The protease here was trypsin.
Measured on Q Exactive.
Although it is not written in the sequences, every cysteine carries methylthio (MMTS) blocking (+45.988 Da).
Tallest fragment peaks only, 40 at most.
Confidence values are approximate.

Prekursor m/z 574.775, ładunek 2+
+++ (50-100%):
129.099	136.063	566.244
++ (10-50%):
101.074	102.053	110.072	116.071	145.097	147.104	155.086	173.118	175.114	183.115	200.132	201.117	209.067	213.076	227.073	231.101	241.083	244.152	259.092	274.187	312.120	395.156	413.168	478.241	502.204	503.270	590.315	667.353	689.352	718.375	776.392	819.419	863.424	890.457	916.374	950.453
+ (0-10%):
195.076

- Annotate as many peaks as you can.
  [(116.071, "y1"), (231.101, "a2"), (590.315, "y6"), (241.083, "b2-H2O"), (259.092, "b2"), (890.457, "y9"), (102.053, "a1"), (413.168, "b4-H2O"), (312.120, "b3-H2O"), (718.375, "y7"), (819.419, "y8")]

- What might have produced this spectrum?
  EEATQSTSAKP
ID confidence: high, 99%

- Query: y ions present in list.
  y1, y6, y7, y8 and y9.

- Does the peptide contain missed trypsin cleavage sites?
  None were missed.

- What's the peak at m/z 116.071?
  m/z 116.071 is assigned as y1, that is, the last residue (P), charge 1+.

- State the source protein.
  Family with sequence similarity 162 member A (FAM162A, F1NHG6), residues 141 to 151.